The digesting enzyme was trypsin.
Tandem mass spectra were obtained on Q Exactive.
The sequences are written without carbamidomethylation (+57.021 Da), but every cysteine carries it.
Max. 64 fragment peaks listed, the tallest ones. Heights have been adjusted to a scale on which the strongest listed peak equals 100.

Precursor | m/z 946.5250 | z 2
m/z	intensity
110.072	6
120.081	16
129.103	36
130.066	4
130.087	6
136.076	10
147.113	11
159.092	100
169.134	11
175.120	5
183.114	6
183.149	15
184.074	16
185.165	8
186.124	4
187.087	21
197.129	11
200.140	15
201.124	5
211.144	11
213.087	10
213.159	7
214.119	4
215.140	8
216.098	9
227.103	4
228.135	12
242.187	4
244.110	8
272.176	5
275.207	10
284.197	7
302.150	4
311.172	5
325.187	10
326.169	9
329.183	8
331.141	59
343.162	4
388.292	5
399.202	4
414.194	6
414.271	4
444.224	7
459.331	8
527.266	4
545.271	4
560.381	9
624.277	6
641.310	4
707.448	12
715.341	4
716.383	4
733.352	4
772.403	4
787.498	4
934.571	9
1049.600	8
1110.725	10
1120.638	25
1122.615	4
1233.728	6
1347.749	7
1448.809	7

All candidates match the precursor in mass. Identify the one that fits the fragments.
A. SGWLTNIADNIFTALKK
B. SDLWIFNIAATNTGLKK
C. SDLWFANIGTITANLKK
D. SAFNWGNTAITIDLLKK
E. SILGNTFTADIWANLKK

A. Matches among the b and y ions: 16 for A, 3 for B, 4 for C, 3 for D and 4 for E.

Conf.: fairly high
Fragment annotation: 147.113 y1, 275.207 y2, 388.292 y3, 459.331 y4, 560.381 y5, 707.448 y6, 934.571 y8, 1049.600 y9, 1120.638 y10, 1233.728 y11, 1347.749 y12, 1448.809 y13, 331.141 b3, 444.224 b4, 545.271 b5, 772.403 b7, 129.103 y1-H2O, 130.087 y1-NH3, 527.266 b5-H2O, 641.310 b6-H2O, 197.129 int LT-H2O, 200.140 int NI-CO, 215.140 int LT, 216.098 int TN, 228.135 int NI, 242.187 int LK, 244.110 int GW, 311.172 int LTN-H2O, 329.183 int LTN, 343.162 int DNI, 414.271 int TALK, 120.081 imm. F, 159.092 imm. W